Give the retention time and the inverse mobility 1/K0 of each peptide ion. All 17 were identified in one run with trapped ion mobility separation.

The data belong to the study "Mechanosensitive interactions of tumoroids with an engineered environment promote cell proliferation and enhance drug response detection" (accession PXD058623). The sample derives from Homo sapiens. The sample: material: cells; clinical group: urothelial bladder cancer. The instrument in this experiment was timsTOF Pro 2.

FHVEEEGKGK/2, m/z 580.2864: 4.6 min, 1/K0 0.868
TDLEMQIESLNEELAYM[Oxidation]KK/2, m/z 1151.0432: 34.6 min, 1/K0 1.239
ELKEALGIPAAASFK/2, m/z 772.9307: 26.7 min, 1/K0 1.010
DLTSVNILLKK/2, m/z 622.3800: 28.5 min, 1/K0 0.934
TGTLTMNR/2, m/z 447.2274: 7.9 min, 1/K0 0.760
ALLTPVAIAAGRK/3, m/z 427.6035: 23.7 min, 1/K0 0.765
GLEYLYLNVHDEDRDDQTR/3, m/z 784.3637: 24.6 min, 1/K0 0.938
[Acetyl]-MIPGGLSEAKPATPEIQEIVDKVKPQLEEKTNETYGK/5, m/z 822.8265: 36.1 min, 1/K0 1.029
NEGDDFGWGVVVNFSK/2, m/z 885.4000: 38.1 min, 1/K0 1.045
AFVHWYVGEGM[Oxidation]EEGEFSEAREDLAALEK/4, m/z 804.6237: 34.8 min, 1/K0 0.983
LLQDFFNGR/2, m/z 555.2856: 30.8 min, 1/K0 0.836
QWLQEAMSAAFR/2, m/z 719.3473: 37.7 min, 1/K0 0.954
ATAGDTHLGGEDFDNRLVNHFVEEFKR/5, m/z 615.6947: 32.3 min, 1/K0 0.824
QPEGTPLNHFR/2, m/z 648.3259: 12.0 min, 1/K0 0.925
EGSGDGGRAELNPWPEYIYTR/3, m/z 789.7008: 30.5 min, 1/K0 0.896
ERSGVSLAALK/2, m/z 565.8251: 15.0 min, 1/K0 0.855
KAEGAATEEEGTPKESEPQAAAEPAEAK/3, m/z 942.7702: 6.8 min, 1/K0 0.964